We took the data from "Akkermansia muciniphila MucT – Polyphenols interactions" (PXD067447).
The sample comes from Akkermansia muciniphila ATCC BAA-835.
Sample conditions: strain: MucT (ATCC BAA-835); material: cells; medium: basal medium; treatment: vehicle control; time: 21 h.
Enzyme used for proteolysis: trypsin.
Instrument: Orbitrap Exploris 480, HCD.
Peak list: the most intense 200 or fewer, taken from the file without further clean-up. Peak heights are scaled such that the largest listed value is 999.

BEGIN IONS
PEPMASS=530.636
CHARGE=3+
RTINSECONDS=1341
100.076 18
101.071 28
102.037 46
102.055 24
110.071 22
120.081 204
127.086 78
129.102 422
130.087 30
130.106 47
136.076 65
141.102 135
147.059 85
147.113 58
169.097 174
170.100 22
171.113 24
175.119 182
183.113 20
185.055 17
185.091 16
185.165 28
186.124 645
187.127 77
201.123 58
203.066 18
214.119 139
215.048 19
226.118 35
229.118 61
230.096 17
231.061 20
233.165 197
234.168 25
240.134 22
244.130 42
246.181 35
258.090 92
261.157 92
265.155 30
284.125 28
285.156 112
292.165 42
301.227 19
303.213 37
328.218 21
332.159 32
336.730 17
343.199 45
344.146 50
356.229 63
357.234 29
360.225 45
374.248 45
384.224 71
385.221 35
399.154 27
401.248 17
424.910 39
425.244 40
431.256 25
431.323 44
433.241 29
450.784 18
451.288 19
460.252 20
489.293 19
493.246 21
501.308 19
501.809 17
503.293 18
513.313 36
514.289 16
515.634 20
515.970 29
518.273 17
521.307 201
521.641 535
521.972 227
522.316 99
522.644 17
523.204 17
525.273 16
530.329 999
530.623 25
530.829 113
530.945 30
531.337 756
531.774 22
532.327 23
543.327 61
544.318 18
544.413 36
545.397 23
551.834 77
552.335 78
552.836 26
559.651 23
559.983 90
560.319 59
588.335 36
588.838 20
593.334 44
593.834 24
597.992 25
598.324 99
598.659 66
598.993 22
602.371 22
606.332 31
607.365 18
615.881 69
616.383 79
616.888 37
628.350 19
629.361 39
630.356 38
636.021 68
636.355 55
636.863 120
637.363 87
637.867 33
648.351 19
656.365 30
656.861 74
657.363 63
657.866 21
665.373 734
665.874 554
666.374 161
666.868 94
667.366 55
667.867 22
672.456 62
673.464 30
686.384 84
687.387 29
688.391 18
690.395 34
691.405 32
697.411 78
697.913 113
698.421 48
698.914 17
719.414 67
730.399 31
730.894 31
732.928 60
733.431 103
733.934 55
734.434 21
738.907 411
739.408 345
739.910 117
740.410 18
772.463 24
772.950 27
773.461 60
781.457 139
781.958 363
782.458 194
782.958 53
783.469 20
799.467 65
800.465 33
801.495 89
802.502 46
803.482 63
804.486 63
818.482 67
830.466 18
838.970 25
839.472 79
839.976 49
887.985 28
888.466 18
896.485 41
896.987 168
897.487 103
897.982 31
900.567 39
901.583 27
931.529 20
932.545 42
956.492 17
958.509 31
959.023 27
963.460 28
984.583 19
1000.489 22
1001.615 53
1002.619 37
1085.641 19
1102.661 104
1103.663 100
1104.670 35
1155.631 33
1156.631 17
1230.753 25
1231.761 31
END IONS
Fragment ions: 175.119: y1 +R; 303.213: y2 +K; 374.248: y3 +A; 503.293: y4 +E; 588.335: y10 2+; 636.863: y11 2+ +P; 424.910: y11 3+; 665.373: y12 2+ +G; 738.907: y13 2+ +F; 261.157: b2 +IF; 628.350: y11-NH3 2+; 656.365: y12-H2O 2+; 656.861: y12-NH3 2+; 730.399: y13-NH3 2+; 233.165: a2; 102.055: immonium E; 120.081: immonium F; 234.168: a2 13C; 425.244: y11 3+ 13C; 588.838: y10 2+ 13C; 637.363: y11 2+ 13C; 637.867: y11 2+ 13C2; 657.363: y12-NH3 2+ 13C; 657.866: y12-NH3 2+ 13C2; 665.874: y12 2+ 13C; 666.374: y12 2+ 13C2; 739.408: y13 2+ 13C; 739.910: y13 2+ 13C2; 740.410: y13 2+ 13C3
Putative peptide: IFGPGNRFVVEAKR - high, 99%
Modified residues: none
Formula: C73H116N22O18
Theoretical neutral mass: 1588.8838 Da
Matched intensity: 25%
Backbone bonds with an ion: 8 of 13
Protein match: Histidinol dehydrogenase (Amuc_1714, B2UMH6)
Location: 208-221
Organism: Akkermansia muciniphila
Precursor neutral mass: 1588.886 Da
Order taken from the database: G5-V10
Probable second peptide in the scan: NVIDDPAYKTTVEQLKKR, 4+, precursor 530.30. Ions: 214.119: b2; 801.495: y6; 900.567: y7; 1001.615: y8; 1102.661: y9; 1230.753: y10